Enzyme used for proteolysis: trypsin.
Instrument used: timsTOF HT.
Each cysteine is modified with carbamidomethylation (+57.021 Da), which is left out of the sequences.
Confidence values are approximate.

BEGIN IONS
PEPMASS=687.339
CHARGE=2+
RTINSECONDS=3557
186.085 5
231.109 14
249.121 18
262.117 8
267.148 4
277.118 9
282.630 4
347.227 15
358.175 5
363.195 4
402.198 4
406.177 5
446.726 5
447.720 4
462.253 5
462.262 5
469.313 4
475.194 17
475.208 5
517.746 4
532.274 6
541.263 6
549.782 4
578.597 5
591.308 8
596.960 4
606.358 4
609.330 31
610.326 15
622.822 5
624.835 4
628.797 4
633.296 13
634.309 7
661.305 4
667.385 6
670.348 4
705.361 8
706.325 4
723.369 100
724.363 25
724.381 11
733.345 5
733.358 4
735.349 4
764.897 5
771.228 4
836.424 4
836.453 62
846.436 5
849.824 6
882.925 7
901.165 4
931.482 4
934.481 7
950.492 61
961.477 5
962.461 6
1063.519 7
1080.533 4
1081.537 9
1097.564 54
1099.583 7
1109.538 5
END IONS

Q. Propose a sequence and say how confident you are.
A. EFFNLNFDSLK [99%]

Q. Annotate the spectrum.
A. 249.121 -> a2, 262.117 -> internal FN, 277.118 -> b2, 347.227 -> y3, 406.177 -> b3-H2O, 462.253 -> y4, 591.308 -> y5-H2O, 609.330 -> y5, 622.822 -> y10^2+, 633.296 -> b5-H2O, 705.361 -> y6-H2O, 723.369 -> y6, 836.453 -> y7, 950.492 -> y8, 1080.533 -> y9-NH3, 1097.564 -> y9

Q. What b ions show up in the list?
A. b2.

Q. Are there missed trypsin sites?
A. It has none.